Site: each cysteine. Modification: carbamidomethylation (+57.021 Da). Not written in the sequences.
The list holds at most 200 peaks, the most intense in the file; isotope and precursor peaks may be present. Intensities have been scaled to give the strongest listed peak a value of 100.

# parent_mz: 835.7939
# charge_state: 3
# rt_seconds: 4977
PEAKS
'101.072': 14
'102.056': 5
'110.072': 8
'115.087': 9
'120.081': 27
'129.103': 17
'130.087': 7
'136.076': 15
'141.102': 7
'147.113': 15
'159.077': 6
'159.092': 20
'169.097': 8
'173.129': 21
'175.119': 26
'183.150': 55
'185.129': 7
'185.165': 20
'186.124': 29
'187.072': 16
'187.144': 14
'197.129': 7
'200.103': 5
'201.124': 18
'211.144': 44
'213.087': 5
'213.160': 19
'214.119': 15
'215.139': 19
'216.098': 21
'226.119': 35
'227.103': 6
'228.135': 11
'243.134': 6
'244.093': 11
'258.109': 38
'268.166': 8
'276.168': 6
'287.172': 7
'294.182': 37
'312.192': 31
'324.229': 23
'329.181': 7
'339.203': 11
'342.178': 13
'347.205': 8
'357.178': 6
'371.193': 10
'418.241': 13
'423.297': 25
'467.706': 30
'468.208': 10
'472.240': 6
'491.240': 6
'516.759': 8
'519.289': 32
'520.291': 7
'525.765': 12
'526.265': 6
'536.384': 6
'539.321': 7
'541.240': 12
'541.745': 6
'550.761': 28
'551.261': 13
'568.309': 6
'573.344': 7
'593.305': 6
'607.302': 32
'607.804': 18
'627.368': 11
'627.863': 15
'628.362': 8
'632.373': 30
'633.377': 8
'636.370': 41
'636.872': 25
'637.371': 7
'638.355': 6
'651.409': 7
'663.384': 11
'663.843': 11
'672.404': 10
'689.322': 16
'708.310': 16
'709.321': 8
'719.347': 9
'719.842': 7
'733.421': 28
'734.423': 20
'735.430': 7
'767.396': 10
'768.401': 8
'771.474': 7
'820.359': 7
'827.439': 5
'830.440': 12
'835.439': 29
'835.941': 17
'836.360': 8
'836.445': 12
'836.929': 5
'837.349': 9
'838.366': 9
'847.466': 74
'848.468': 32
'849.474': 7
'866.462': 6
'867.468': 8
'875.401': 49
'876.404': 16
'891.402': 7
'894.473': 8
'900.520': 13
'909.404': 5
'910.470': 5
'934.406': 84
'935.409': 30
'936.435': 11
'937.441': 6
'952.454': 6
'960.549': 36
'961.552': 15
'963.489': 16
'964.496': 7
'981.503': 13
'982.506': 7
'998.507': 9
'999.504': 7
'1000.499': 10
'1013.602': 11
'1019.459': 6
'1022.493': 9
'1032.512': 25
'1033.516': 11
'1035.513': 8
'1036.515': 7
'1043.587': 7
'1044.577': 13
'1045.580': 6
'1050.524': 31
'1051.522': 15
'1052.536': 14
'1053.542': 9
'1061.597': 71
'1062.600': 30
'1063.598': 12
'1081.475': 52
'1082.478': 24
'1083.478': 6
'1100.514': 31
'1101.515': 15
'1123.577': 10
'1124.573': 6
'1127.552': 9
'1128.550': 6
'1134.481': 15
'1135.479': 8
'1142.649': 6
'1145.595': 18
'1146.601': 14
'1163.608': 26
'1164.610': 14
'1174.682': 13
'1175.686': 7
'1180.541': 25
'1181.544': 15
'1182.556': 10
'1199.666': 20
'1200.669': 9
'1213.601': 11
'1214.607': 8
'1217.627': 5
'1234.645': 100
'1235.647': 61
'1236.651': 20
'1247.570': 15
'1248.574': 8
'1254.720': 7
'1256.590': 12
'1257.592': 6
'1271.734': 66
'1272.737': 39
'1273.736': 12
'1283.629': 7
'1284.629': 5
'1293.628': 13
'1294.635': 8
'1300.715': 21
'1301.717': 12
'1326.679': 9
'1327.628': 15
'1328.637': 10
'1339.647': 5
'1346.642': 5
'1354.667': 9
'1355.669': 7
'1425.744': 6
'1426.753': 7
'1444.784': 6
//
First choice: LVIAEHANDSLAPITLNTITAATR - very strong
Molecular formula: C109H185N31O36; Monoisotopic mass: 2504.3599 Da; Error: +0.0 ppm; Matched intensity: 40%; Precursor neutral mass: 2504.360 Da
Peak identities:
  1234.645 b12
  847.466 y8
  1061.597 y10
  1271.734 y12
  1235.647 b12 iso1
  636.370 y12++
  1272.737 y12 iso1
  294.182 internal-PIT-H2O
  960.549 y9
  519.289 y5
  848.468 y8 iso1
  312.192 internal-PIT
  1050.524 b10
  1062.600 y10 iso1
  632.373 y6
  733.421 y7
  175.119 y1
  1163.608 b11
  636.872 y12++ iso1
  1032.512 b10-H2O
  734.423 y7 iso1
  1236.651 b12 iso2
  185.165 a2
  213.160 b2
  1145.595 b11-H2O
  963.489 b9
  961.552 y9 iso1
  1051.522 b10 iso1
  627.863 y12-NH3++
  1146.601 b11-H2O iso1
  1164.610 b11 iso1
  1044.577 b20++
  418.241 y4
  1174.682 y11
  1273.736 y12 iso2
  1063.598 y10 iso2
  525.765 b10++
  627.368 y12-H2O++
  663.384 b6
  1033.516 b10-H2O iso1
  628.362 y12-NH3++ iso1
  516.759 b10-H2O++
  347.205 y3
  633.377 y6 iso1
  110.072 Imm-H
  329.181 internal-TLN
  1175.686 y11 iso1
  520.291 y5 iso1
  1043.587 y10-H2O
  849.474 y8 iso2
  637.371 y12++ iso2
  539.321 internal-PITLN
  964.496 b9 iso1
  735.430 y7 iso2
  276.168 y2
  1444.784 b14
  526.265 b10++ iso1
  1217.627 b12-NH3
  102.056 Imm-E

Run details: The biological material was derived from Homo sapiens. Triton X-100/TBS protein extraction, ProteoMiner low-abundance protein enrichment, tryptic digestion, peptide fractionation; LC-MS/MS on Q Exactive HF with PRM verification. The sample: material: bladder tissue; method: LC-MS/MS, Q Exactive HF. The data were collected using HCD fragmentation.